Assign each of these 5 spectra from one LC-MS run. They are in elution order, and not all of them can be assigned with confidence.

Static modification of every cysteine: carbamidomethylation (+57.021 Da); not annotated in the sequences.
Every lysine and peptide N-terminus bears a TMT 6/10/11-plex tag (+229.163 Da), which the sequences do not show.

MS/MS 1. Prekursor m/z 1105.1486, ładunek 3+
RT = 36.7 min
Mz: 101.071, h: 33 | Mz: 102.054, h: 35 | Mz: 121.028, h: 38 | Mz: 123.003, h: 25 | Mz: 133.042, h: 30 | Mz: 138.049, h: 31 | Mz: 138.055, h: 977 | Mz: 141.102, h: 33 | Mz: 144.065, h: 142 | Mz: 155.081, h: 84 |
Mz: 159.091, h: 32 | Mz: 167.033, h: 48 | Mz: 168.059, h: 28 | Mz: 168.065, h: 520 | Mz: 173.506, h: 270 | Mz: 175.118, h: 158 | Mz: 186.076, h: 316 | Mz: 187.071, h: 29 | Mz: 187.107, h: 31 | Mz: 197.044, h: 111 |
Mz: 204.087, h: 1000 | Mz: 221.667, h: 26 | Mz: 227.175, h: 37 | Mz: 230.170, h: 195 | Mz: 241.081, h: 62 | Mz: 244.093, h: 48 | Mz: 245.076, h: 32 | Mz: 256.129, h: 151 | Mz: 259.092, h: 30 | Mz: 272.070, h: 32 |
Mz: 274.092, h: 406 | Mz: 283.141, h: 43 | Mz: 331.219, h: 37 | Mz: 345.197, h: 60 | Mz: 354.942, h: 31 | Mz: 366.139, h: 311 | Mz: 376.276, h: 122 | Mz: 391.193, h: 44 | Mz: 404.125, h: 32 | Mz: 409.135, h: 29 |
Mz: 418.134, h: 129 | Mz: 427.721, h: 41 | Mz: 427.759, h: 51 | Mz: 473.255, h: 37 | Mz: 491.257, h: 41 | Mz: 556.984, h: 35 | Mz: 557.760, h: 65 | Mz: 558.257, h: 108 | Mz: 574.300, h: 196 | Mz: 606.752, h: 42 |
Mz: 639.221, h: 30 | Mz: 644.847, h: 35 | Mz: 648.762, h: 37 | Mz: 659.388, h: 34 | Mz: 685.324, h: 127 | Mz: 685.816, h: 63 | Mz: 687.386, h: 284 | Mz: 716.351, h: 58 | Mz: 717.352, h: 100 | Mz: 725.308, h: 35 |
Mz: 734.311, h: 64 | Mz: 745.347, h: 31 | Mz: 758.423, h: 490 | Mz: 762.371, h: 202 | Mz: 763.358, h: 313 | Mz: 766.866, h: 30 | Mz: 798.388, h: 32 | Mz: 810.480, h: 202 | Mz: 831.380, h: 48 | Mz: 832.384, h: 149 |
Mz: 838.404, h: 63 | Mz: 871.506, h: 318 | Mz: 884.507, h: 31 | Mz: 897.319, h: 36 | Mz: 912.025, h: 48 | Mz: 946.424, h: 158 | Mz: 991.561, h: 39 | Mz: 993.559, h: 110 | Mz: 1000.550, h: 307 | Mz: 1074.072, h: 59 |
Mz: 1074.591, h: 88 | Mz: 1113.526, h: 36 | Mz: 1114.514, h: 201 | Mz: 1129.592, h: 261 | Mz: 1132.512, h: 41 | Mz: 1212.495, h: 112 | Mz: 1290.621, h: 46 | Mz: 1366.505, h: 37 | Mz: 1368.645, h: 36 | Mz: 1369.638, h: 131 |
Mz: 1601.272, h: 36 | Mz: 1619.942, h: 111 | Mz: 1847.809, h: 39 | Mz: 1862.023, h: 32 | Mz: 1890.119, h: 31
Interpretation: DQTIALEECNQEGEPGT(ph)PAN(deam)SPSSTSQR
Conf.: tentative
Alternatives: DQTIALEECN(deam)QEGEPGT(ph)PANSPSSTSQR - doubtful; DQTIALEECNQEGEPGT(ph)PANSPSSTSQ(deam)R - doubtful; DQTIALEECNQ(deam)EGEPGT(ph)PANSPSSTSQR - doubtful
Protein's organism: Homo sapiens
Ion assignments for the leading candidate:
| m/z | ion |
|---|---|
| 175.118 | y1 |
| 491.257 | y4 |
| 762.371 | y7 |
| 1132.512 | y11 |
| 734.311 | y14^2+ |
| 345.197 | b1 |
| 473.255 | b2 |
| 574.300 | b3 |
| 687.386 | b4 |
| 758.423 | b5 |
| 871.506 | b6 |
| 1000.550 | b7 |
| 1129.592 | b8 |
| 745.347 | y7-17 |
| 832.384 | y8-17 |
| 946.424 | y9-18 |
| 1114.514 | y11-18 |
| 557.760 | y11-18^2+ |
| 648.762 | y12-17^2+ |
| 1369.638 | y14-98 |
| 685.324 | y14-98^2+ |
| 725.308 | y14-18^2+ |
| 659.388 | a4 |
| 404.125 | int ECN |
| 101.071 | imm Q |
| 102.054 | imm E |
| 133.042 | imm C(cam) |
| 230.170 | intact tag |

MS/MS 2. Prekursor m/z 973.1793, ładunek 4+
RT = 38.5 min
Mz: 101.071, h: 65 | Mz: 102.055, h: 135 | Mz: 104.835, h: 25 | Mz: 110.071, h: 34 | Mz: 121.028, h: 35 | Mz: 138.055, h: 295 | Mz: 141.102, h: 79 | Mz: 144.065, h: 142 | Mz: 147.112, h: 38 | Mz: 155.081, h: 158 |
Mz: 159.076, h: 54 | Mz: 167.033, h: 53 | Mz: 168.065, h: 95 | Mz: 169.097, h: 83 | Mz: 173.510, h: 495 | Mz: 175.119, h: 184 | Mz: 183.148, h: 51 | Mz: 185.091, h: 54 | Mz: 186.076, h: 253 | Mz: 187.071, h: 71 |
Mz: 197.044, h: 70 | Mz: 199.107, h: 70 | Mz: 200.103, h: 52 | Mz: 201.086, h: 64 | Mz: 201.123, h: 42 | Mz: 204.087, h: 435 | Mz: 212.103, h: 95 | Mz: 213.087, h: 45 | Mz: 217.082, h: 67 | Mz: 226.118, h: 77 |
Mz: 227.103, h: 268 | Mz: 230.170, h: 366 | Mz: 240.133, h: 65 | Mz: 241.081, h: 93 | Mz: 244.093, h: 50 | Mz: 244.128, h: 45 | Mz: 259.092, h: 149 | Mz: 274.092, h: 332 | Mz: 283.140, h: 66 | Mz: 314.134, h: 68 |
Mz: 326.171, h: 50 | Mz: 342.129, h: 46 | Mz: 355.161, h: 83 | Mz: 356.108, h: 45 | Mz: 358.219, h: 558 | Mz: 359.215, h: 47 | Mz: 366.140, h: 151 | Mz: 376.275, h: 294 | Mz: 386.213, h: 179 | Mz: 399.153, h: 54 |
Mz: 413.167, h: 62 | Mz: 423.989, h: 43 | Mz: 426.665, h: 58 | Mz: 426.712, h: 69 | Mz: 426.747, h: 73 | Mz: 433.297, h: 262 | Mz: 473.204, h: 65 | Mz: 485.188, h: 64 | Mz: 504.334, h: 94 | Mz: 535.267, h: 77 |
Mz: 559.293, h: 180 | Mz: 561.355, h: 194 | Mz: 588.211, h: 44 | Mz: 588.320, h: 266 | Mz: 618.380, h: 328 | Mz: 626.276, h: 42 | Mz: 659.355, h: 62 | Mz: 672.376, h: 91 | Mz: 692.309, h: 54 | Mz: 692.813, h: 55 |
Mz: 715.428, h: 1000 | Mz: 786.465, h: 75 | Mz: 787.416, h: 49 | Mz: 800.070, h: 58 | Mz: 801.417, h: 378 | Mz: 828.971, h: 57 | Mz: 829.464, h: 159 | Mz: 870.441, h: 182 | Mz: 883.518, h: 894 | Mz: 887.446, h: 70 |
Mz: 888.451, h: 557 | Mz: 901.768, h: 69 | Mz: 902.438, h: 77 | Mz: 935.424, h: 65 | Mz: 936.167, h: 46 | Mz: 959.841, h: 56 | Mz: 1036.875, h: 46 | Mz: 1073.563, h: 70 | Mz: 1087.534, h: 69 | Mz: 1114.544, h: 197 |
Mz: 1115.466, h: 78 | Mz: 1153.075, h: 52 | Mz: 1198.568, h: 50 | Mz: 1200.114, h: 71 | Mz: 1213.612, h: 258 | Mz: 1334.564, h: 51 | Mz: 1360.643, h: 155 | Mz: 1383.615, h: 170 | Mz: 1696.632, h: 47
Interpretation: EAELESPEVM(ox)PEEEDEDDEDGGEEAPAPGGAGK selected as M+1
Conf.: fairly confident
Theoretical neutral mass: 3887.6944 Da; Protein's organism: Homo sapiens
Ion assignments:
| m/z | ion |
|---|---|
| 376.275 | y1 |
| 433.297 | y2 |
| 504.334 | y3 |
| 561.355 | y4 |
| 618.380 | y5 |
| 715.428 | y6 |
| 358.219 | y6^2+ |
| 786.465 | y7 |
| 883.518 | y8 |
| 359.215 | b1 |
| 559.293 | b3 |
| 672.376 | b4 |
| 801.417 | b5 |
| 888.451 | b6 |
| 1114.544 | b8 |
| 1213.612 | b9 |
| 1360.643 | b10 |
| 870.441 | b6-18 |
| 141.102 | int AP-28 |
| 155.081 | int PG |
| 159.076 | int GE-28 |
| 169.097 | int AP |
| 185.091 | int SP |
| 187.071 | int GE |
| 199.107 | int PE-28 |
| 201.086 | int AE |
| 212.103 | int PGG |
| 217.082 | int ES |
| 226.118 | int APG |
| 227.103 | int PE |
| 240.133 | int APA |
| 241.081 | int EE-18 |
| 244.093 | int GGE |
| 259.092 | int EE |
| 283.140 | int APGG |
| 314.134 | int ESP |
| 326.171 | int PEV |
| 473.204 | int PEVM(ox) |
| 485.188 | int PEEE |
| 102.055 | imm E |
| 230.170 | intact tag |

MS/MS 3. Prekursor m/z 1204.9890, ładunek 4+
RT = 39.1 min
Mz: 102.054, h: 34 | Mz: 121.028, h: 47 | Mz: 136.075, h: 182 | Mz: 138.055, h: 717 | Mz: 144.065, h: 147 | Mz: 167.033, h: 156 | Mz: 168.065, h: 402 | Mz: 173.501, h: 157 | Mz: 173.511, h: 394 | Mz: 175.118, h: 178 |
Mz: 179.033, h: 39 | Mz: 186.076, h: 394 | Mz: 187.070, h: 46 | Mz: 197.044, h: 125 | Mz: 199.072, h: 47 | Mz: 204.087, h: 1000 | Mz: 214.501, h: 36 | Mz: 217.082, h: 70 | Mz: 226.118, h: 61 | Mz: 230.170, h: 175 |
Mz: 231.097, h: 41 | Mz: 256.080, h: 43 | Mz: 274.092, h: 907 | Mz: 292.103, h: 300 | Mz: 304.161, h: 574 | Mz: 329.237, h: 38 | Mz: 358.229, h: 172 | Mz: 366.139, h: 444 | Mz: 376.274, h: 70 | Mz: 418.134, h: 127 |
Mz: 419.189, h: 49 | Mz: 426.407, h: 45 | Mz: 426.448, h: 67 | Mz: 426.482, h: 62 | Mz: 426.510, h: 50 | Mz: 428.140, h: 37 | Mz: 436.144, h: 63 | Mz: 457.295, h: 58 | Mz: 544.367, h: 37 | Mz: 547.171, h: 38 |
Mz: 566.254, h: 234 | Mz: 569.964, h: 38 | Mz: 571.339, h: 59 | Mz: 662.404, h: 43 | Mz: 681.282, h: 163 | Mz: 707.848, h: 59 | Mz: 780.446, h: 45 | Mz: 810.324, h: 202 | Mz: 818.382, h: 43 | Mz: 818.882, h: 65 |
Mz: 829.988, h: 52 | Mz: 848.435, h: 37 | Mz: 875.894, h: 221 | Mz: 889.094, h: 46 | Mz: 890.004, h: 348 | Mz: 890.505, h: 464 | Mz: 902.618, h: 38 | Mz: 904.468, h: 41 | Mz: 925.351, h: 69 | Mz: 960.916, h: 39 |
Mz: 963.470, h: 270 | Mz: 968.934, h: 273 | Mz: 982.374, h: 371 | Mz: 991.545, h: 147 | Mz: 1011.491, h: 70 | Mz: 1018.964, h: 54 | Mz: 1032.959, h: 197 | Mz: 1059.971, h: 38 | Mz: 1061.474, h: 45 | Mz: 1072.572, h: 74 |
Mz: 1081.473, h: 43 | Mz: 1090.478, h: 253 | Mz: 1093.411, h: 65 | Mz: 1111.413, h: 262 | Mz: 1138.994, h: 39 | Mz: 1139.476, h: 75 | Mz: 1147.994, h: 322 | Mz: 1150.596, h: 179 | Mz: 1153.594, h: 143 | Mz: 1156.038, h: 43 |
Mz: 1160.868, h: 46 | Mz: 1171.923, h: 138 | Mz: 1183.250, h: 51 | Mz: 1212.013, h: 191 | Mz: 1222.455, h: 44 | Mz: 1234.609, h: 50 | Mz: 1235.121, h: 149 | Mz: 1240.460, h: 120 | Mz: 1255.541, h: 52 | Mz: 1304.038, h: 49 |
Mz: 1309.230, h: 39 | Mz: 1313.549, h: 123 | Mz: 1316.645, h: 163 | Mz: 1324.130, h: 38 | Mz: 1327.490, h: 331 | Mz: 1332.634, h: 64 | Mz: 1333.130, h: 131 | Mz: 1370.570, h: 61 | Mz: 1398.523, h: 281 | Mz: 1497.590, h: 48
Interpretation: QVNYNDGSQEDRDWQDDQSDNQSDYSVASEEGDEDFDER selected as M+1
Conf.: fairly confident
Alternatives: QVNYNDGSQEDRDWQDDQSDN(deam)QSDYSVASEEGDEDFDER - doubtful
Theoretical neutral mass: 4814.9312 Da; Protein's organism: Homo sapiens
Ion assignments for the leading candidate:
| m/z | ion |
|---|---|
| 175.118 | y1 |
| 304.161 | y2 |
| 419.189 | y3 |
| 566.254 | y4 |
| 681.282 | y5 |
| 810.324 | y6 |
| 925.351 | y7 |
| 982.374 | y8 |
| 1111.413 | y9 |
| 1240.460 | y10 |
| 1327.490 | y11 |
| 1398.523 | y12 |
| 1497.590 | y13 |
| 358.229 | b1 |
| 457.295 | b2 |
| 571.339 | b3 |
| 848.435 | b5 |
| 963.470 | b6 |
| 818.382 | b12^2+ |
| 875.894 | b13^2+ |
| 968.934 | b14^2+ |
| 1032.959 | b15^2+ |
| 1090.478 | b16^2+ |
| 1147.994 | b17^2+ |
| 1212.013 | b18^2+ |
| 1255.541 | b19^2+ |
| 1093.411 | y9-18 |
| 1222.455 | y10-18 |
| 1081.473 | b16-18^2+ |
| 1138.994 | b17-18^2+ |
| 1139.476 | b17-17^2+ |
| 1304.038 | b20-18^2+ |
| 102.054 | imm E |
| 136.075 | imm Y |
| 230.170 | intact tag |
| 818.882 | b12^2+ isotope |

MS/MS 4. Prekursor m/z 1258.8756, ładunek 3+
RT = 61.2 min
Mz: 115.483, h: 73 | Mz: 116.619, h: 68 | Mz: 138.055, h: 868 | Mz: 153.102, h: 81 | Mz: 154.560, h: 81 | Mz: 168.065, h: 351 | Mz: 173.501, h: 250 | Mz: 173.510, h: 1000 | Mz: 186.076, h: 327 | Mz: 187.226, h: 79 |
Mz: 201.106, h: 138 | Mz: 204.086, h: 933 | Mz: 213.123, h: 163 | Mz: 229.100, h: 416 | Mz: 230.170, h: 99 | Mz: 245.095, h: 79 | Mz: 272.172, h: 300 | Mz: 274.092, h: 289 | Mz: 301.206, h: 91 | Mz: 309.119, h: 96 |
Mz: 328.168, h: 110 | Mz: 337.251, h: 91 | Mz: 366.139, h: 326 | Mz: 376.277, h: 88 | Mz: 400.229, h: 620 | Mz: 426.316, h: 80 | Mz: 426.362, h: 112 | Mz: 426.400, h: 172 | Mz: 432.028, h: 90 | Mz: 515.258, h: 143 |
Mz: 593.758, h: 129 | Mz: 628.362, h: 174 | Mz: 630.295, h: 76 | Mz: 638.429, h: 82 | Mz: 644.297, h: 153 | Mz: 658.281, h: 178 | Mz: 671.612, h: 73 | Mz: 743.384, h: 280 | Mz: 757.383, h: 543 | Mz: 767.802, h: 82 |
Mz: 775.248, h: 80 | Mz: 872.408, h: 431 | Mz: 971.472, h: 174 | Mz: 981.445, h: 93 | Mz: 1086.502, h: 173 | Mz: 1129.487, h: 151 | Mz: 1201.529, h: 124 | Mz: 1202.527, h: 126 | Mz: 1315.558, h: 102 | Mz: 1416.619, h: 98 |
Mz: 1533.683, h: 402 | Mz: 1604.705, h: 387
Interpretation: AAQQDS(ph)DSDGEALGGNPM(ox)VAGFQDDVDLEDQPR selected as M+2
Conf.: tentative
Alternatives: AAQQDSDS(ph)DGEALGGNPM(ox)VAGFQDDVDLEDQPR selected as M+2 - doubtful; AAQQDS(ph)DSDGEALGGNP(ox)MVAGFQDDVDLEDQPR selected as M+2 - doubtful
Protein's organism: Homo sapiens
Ion assignments for the leading candidate:
| m/z | ion |
|---|---|
| 272.172 | y2 |
| 400.229 | y3 |
| 515.258 | y4 |
| 644.297 | y5 |
| 757.383 | y6 |
| 872.408 | y7 |
| 971.472 | y8 |
| 1086.502 | y9 |
| 1201.529 | y10 |
| 1533.683 | y13 |
| 1604.705 | y14 |
| 301.206 | b1 |
| 628.362 | b4 |
| 743.384 | b5 |
| 1129.487 | b9-98 |
| 1315.558 | b11-98 |
| 230.170 | intact tag |
| 1202.527 | y10 isotope |

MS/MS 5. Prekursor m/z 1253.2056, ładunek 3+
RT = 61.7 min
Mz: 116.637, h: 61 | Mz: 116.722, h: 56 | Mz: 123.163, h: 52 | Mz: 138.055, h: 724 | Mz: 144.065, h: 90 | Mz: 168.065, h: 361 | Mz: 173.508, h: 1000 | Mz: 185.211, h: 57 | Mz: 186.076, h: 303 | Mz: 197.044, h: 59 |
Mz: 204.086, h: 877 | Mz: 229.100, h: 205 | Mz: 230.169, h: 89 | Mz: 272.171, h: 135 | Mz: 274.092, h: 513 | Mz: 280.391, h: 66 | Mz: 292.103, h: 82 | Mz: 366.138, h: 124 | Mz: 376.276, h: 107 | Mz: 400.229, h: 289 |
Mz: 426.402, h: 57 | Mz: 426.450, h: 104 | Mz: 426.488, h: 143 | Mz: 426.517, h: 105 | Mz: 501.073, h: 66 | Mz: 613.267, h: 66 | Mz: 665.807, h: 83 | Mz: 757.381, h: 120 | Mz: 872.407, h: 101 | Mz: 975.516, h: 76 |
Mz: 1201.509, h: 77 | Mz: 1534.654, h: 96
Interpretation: AAQQDS(ph)DSDGEALGGNPMVAGFQ(deam)DDVDLEDQPR
Conf.: doubtful
Alternatives: AAQQDS(ph)DSDGEALGGN(deam)PMVAGFQDDVDLEDQPR - doubtful
Ion assignments for the leading candidate:
| m/z | ion |
|---|---|
| 272.171 | y2 |
| 400.229 | y3 |
| 757.381 | y6 |
| 872.407 | y7 |
| 1534.654 | y13 |
| 230.169 | intact tag |

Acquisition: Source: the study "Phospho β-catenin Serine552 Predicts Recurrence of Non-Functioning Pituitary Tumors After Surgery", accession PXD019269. The material is from Homo sapiens. Sample details: material: pituitary tumour tissue; clinical group: non-functioning pituitary tumour; extract: TiO2 phosphopeptide enrichment; tmt channels: non-invasive/non-recurrent (126), invasive (127, 129), recurrent (130); fraction: bRPLC fraction 11. Peptides were generated by digestion with trypsin. Fragmentation by HCD; spectra measured on LTQ Orbitrap.